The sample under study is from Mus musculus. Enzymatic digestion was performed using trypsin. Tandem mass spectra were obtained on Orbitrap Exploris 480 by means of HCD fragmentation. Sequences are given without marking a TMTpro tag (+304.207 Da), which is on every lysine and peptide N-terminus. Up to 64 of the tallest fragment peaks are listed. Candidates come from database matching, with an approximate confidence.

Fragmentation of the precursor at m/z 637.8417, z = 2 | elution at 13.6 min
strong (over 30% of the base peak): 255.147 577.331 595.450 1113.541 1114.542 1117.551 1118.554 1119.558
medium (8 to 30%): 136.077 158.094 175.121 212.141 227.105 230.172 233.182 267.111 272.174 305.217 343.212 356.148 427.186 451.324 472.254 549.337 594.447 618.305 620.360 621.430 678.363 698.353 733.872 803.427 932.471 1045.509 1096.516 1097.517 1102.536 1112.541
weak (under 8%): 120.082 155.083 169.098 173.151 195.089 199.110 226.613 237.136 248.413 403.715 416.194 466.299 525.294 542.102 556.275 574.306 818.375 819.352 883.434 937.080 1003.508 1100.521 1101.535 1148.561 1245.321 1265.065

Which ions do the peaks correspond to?
  158.094 y1-NH3
  175.121 y1
  255.147 y2-NH3
  272.174 y2
  305.217 whole tag
  343.212 y3
  356.148 internal PEE
  427.186 internal PEEA
  472.254 y4
  549.337 a3
  577.331 b3
  698.353 y6
  803.427 b5
  883.434 y8
  932.471 b6
  1003.508 b7

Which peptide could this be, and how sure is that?
SGQPEEAPR
Confidence: very strong